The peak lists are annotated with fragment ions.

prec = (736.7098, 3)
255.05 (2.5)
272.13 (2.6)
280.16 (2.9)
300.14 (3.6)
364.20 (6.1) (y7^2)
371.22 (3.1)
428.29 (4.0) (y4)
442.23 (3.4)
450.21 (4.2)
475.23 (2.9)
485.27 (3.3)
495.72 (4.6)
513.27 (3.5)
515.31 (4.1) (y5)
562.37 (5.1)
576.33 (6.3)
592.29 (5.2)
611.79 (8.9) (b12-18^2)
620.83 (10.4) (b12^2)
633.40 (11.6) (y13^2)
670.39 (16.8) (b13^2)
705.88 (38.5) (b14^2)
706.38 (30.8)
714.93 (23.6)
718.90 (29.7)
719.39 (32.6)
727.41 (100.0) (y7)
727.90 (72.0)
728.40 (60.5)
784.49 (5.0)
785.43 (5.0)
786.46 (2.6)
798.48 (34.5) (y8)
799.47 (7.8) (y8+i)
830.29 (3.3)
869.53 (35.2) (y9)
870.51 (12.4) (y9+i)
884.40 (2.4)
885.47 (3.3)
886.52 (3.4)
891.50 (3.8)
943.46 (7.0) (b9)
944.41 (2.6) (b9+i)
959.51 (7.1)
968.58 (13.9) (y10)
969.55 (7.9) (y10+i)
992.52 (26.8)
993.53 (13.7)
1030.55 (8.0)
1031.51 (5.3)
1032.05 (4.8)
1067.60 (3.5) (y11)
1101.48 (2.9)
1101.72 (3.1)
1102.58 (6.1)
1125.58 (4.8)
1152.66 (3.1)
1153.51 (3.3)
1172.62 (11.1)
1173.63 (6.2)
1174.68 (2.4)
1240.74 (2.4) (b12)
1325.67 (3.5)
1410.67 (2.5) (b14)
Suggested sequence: IRDEADN(deam)GAPTVVAAPDSPLAK
How sure: 40%
Other contenders: none

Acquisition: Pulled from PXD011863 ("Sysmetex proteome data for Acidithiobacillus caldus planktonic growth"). Sample: Acidithiobacillus caldus. Enzymatic digestion was performed using trypsin. Instrument used: LTQ Orbitrap Elite. Fragment m/z values are accurate only to about 0.5.